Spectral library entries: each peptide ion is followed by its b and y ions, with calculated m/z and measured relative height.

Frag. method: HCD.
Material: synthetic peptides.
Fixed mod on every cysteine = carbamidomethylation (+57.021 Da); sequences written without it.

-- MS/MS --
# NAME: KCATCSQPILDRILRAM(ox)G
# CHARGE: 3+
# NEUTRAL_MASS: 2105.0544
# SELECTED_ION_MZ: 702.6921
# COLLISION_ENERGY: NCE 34
m/z	RA	Annotation
223.07	5	y2
282.15	3	y5++
289.13	42	b2
294.11	4	y3
360.17	12	b3
416.74	35	y7++
418.67	3	b7++
450.21	2	y4
461.22	5	b4
467.20	2	b8++
530.80	5	y9++
563.30	4	y5
621.25	4	b5
635.87	27	y11++
699.90	11	y12++
708.28	6	b6
743.41	30	y13++
823.43	35	y14++
828.93	6	b14++
832.48	7	y7
836.34	10	b7
873.95	54	y15++
909.47	100	y16++
989.49	87	y17++

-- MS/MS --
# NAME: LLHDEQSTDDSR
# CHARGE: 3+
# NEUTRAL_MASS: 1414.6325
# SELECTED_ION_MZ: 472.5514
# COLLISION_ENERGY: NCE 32
m/z	RA	Annotation
175.12	11	y1
227.18	4	b2
240.13	1	b4++
246.61	1	y4++
262.15	100	y2
297.13	5	y5++
304.66	4	b5++
364.23	14	b3
368.68	8	b6++
377.18	40	y3
479.26	15	b4
492.20	73	y4
593.25	47	y5
608.30	20	b5
680.28	35	y6
736.36	12	b6
823.39	4	b7

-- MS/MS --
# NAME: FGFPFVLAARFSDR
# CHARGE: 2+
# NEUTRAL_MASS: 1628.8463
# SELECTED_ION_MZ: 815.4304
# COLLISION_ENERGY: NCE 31
m/z	RA	Annotation
175.12	100	y1
205.10	7	b2
352.17	9	b3
411.71	4	y7++
449.22	6	b4
517.79	5	y9++
524.25	5	y4
596.29	5	b5
639.85	68	y11++
680.35	10	y5
695.36	10	b6
713.39	20	y12++
741.90	7	y13++
935.51	5	y8
1455.74	61	b13

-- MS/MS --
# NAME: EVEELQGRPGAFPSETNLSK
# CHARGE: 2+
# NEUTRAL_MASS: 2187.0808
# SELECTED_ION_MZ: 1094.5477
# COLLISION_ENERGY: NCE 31
m/z	RA	Annotation
147.11	21	y1
229.12	20	b2
234.14	79	y2
347.23	39	y3
358.16	21	b3
461.27	26	y4
487.20	37	b4
562.32	39	y5
600.29	17	b5
657.33	3	b12++
691.36	9	y6
705.85	2	b13++
728.35	8	b6
730.88	6	y14++
778.39	8	y7
785.37	2	b7
794.91	10	y15++
813.89	3	b15++
851.45	23	y16++
864.42	7	b16++
875.45	65	y8
915.97	25	y17++
921.44	4	b17++
941.47	83	b8
977.98	12	b18++
980.49	24	y18++
1021.49	4	b19++
1022.52	18	y9
1030.03	13	y19++
1038.52	3	b9
1150.57	3	y11
1166.58	32	b11
1247.63	46	y12
1313.65	100	b12
1403.73	5	y13
1460.75	30	y14
1497.73	11	b14
1588.81	19	y15
1626.78	27	b15
1701.89	6	y16
1727.82	14	b16
1830.93	4	y17
1841.87	20	b17
1954.95	12	b18

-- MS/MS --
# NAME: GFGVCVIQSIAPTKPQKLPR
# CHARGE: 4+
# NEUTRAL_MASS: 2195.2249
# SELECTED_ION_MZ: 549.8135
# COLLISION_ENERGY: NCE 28
m/z	RA	Annotation
175.12	1	y1
205.10	13	b2
262.12	10	b3
272.17	3	y2
355.56	15	y9+++
361.19	7	b4
369.73	2	y6++
379.24	8	y10+++
385.26	1	y3
433.78	5	y7++
445.94	1	y12+++
484.31	4	y8++
488.63	3	y13+++
521.22	5	b5
526.32	4	y14+++
532.83	100	y9++
559.35	4	y15+++
568.35	92	y10++
612.69	20	y16+++
620.29	14	b6
624.89	19	y11++
645.71	2	y17+++
664.72	13	y18+++
668.41	52	y12++
732.44	28	y13++
738.46	11	y6
788.98	17	y14++
838.51	6	y15++
861.43	3	b8
918.53	5	y16++
948.46	7	b9
1064.66	2	y9

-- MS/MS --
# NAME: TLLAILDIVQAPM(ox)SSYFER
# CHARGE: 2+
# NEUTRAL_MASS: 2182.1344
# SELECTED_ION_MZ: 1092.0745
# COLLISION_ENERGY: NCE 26
m/z	RA	Annotation
175.12	9	y1
215.14	9	b2
304.16	3	y2
328.22	20	b3
399.26	52	b4
451.23	3	y3
512.34	32	b5
614.29	4	y4
625.43	13	b6
740.46	43	b7
853.54	17	b8
952.61	15	b9
1032.45	100	y8
1103.48	59	y9
1151.70	14	b11
1231.54	47	y10
1330.61	44	y11
1443.69	10	y12
1558.72	16	y13
1671.80	12	y14

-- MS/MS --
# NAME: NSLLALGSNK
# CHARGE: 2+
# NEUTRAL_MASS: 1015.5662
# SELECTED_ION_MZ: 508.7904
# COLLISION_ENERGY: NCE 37
m/z	RA	Annotation
147.11	13	y1
202.08	64	b2
261.16	37	y2
315.17	72	b3
348.19	31	y3
351.71	1	y7++
405.21	80	y4
428.25	4	b4
499.29	1	b5
518.29	70	y5
589.33	100	y6
702.41	79	y7
815.50	21	y8
902.53	4	y9

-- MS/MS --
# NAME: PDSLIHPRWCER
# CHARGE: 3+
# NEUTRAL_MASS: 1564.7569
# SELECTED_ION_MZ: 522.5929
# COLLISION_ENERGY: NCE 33
m/z	RA	Annotation
175.12	20	y1
213.09	12	b2
300.12	5	b3
452.22	10	y6++
458.75	4	b8++
520.75	17	y7++
577.29	21	y8++
633.83	15	y9++
650.27	3	y4
663.35	2	b6
677.35	74	y10++
734.86	100	y11++
760.40	7	b7
916.50	26	b8

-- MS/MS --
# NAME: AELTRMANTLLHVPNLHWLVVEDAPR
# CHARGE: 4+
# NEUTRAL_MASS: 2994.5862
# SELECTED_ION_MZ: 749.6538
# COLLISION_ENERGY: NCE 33
m/z	RA	Annotation
175.12	33	y1
201.09	13	b2
272.17	16	y2
343.21	85	y3
458.24	24	y4
484.27	7	b13+++
494.75	19	b9++
587.28	29	y5
607.83	7	b11++
611.32	23	y10++
638.01	29	b17+++
676.36	51	b12++
686.35	78	y6
700.04	18	b18+++
725.90	43	b13++
773.40	71	b7
773.41	71	y13++
774.42	39	b14++
785.42	100	y7
822.95	16	y14++
831.44	27	b15++
887.44	21	b8
887.99	54	b16++
891.48	17	y15++
898.50	95	y8
948.02	7	y16++
956.51	31	b17++
988.49	32	b9
1084.58	53	y9
1101.57	32	b10
1214.66	53	b11
1221.64	21	y10
1351.72	7	b12
1450.78	13	b13
1545.82	14	y13

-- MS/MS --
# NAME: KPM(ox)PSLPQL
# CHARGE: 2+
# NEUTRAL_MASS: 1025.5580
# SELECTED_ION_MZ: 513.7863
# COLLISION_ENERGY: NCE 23
m/z	RA	Annotation
132.10	7	y1
226.15	1	b2
260.16	3	y2
279.14	1	b5++
335.68	1	b6++
357.21	35	y3
373.19	3	b3
384.21	13	b7++
448.24	20	b8++
470.30	1	y4
557.28	2	b5
654.38	2	y6
670.36	100	b6
767.41	4	b7
801.42	1	y7
895.47	17	b8

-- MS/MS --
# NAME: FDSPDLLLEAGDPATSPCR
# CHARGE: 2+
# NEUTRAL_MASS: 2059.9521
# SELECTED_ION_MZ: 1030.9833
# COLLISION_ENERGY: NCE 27
m/z	RA	Annotation
175.12	7	y1
263.10	4	b2
350.13	4	b3
432.20	21	y3
519.23	17	y4
562.21	4	b5
620.28	9	y5
675.30	10	b6
691.32	3	y6
788.37	100	y7
788.38	100	b7
856.42	12	y16++
901.47	14	b8
903.40	11	y8
960.42	45	y9
1030.51	8	b9
1101.55	7	b10
1160.50	50	y11
1273.58	51	y12
1273.59	51	b12
1386.67	21	y13
1499.75	3	y14